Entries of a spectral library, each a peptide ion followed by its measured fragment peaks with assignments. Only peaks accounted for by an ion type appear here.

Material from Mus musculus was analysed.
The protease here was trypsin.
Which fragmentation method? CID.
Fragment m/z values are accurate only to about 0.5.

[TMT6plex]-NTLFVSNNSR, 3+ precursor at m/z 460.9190
289.25/180 (y5^2)
338.76/425 (y6^2)
376.22/565 (y3)
402.92/999 (b5^2)
412.36/659 (y7^2)
445.13/195 (b2)
446.29/518 (b6^2)
455.02/343 (precursor-18^3)
490.00/379 (y4)
558.15/506 (b3)
559.24/133 (b3+i)
577.05/676 (y5)
578.17/154 (y5+i)
676.04/310 (y6)
705.14/478 (b4)
706.21/130 (b4+i)
804.20/83 (b5)
823.38/210 (y7)
Probability correct: 0.99

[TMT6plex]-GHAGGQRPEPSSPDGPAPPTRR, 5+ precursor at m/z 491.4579
213.05/107 (b2^2)
424.24/116 (b2)
425.21/22 (b2+i)
426.56/999 (y8^2)
464.33/115 (b12^3)
532.55/145 (y10^2)
535.11/569 (b14^3)
575.91/38 (y11^2)
626.35/24 (y5)
634.90/99 (y18^3)
652.53/77 (b11^2)
653.91/255 (y19^3)
668.00/78 (y13^2)
677.66/147 (y20^3)
687.05/174 (b12-18^2)
695.78/218 (b12^2)
Probability correct: 0.99